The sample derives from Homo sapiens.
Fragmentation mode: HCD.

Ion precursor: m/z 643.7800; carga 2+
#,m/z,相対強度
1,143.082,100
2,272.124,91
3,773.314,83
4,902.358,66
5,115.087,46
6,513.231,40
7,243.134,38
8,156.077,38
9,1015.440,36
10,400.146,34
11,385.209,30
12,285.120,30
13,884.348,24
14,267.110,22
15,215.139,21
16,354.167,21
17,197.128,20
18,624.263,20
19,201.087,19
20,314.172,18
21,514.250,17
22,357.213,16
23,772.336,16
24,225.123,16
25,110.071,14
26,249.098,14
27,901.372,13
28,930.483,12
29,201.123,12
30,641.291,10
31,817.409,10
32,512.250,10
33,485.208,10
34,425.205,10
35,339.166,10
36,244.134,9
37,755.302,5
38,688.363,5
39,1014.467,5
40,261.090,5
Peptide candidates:
1. AAELEMELN(deam)EH [firm, 99%]
Mods: deamidation on N9 | Elemental formula: C53H83N13O22S | Calculated mass: 1285.5496 Da | Share of listed intensity explained: 82% | Backbone bonds with an ion: 8 of 10 | Species: Homo sapiens
Annotation: b2 143.082; b3 272.124; y6 773.314; y7 902.358; a2 115.087; y4 513.231; int(EL) 243.134; y1 156.077; y8 1015.440; y3 400.146; b4 385.209; y2 285.120; y7-H2O 884.348; y2-H2O 267.110; int(EL-CO) 215.139; y5-H2O 624.263; int(AE) 201.087; int(AEL) 314.172; b5 514.250; a4 357.213; int(EL-H2O) 225.123; imm. H 110.071; y6-H2O 755.302; int(EM) 261.090